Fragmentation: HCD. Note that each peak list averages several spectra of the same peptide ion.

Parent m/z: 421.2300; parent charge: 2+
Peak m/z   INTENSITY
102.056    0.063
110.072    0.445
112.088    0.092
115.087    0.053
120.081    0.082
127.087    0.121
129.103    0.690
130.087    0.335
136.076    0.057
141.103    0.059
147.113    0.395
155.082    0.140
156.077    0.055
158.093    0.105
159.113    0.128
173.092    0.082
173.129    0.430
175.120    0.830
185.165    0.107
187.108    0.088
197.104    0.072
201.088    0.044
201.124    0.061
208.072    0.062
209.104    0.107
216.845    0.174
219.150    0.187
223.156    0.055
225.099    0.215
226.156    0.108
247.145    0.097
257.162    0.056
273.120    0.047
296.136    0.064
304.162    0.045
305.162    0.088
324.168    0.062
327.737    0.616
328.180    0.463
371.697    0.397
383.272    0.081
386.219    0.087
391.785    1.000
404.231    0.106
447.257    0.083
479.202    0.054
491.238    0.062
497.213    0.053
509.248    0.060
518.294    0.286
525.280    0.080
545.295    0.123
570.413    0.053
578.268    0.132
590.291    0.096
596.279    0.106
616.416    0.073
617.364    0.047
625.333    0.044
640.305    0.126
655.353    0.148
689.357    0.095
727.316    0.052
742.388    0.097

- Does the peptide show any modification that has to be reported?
  Nope.

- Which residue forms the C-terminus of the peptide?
  Lysine (K).

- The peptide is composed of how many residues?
  8 residues.

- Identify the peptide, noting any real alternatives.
  VSHANSVK
Reliability: very high, 99%

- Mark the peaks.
  147.113 y1, 447.257 y4, 518.294 y5, 655.353 y6, 328.180 y6++, 742.388 y7, 371.697 y7++, 187.108 b2, 324.168 b3, 509.248 b5, 596.279 b6, 129.103 y1-H2O, 130.087 y1-NH3, 491.238 b5-H2O, 578.268 b6-H2O, 159.113 a2, 273.120 internal ANS, 296.136 internal SHA, 110.072 imm. H